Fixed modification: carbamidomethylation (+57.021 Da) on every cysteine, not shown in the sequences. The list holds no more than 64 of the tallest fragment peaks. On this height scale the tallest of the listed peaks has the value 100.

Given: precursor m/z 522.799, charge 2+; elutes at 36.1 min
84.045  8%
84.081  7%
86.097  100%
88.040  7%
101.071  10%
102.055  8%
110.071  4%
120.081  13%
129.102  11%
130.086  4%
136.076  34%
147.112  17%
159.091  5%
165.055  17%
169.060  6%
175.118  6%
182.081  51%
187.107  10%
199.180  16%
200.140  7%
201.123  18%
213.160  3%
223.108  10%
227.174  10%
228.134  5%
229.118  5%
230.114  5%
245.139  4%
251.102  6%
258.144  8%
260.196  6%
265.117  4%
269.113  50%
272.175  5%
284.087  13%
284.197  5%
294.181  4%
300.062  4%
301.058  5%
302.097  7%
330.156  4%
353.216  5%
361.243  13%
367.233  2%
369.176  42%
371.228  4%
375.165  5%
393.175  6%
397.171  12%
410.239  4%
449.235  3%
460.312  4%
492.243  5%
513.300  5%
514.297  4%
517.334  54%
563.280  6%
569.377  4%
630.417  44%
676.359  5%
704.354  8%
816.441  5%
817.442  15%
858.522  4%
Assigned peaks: 84.045 [E-H2O immonium]; 84.081 [K-NH3 immonium]; 86.097 [L/I immonium]; 88.040 [D immonium]; 102.055 [a(1)]; 129.102 [y(1)-H2O]; 130.086 [y(1)-NH3]; 147.112 [y(1)]; 169.060 [b(2)-H2O]; 258.144 [internal-GVT]; 260.196 [y(2)]; 284.087 [b(3)-H2O]; 284.197 [internal-ILG]; 302.097 [b(3)]; 361.243 [y(3)]; 371.228 [internal-LGVT]; 397.171 [b(4)-H2O]; 460.312 [y(4)]; 517.334 [y(5)]; 630.417 [y(6)]; 858.522 [y(8)]
Sequence: EGDILGVTLK (confidence 99%)
Chemical formula: C46H81N11O16; Explained intensity: 44%; Neutral mass: 1043.583 Da

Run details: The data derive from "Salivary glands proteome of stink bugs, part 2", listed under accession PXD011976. Source organism: Nezara viridula. Recorded for this sample: material: salivary glands; sex and stage: mature female; extract: soluble protein extract, trypsin digest. Enzymatic digestion was performed using trypsin. Tandem mass spectra were obtained on Q Exactive Plus.